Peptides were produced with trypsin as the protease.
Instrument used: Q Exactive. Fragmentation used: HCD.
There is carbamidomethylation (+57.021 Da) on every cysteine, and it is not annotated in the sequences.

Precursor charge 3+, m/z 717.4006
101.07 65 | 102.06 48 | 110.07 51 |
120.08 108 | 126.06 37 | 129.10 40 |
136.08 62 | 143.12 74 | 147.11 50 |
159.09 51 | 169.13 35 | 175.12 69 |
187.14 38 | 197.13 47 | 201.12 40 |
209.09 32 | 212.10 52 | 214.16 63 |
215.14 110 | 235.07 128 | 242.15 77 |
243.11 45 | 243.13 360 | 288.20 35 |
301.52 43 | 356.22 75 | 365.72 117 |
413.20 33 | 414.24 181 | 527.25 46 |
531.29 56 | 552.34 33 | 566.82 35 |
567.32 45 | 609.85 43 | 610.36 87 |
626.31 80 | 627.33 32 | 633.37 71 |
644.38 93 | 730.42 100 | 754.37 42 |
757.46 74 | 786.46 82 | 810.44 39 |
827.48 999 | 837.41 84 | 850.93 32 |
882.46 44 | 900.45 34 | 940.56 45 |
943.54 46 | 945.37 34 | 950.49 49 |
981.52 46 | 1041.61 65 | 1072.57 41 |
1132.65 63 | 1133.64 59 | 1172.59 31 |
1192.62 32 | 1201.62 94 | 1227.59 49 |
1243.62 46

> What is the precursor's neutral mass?
2149.180 Da, calculated as (m/z − 1.00728) × 3.

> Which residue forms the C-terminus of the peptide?
Arginine, written R.

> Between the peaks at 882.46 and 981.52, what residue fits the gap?
The interval measures 99.06 and matches valine (V), residue mass 99.07.

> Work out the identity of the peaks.
827.48: y7 | 243.13: b2 | 414.24: y7++ | 365.72: y6++ | 215.14: a2 | 730.42: y6 | 626.31: internal PVTDNV | 356.22: b3 | 633.37: y5 | 175.12: y1 | 101.07: Q immonium | 1041.61: y9 | 136.08: Y immonium | 102.06: E immonium | 197.13: internal PV | 527.25: internal PVTDN | 981.52: b9 | 940.56: y8 | 882.46: b8 | 201.12: internal VT | 810.44: y7-NH3 | 169.13: internal PV-CO | 552.34: b5 | 413.20: internal PVTD | 1192.62: b11-H2O

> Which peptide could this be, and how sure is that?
{"IELPVTDNVQTIPPPYVVR": "99%"}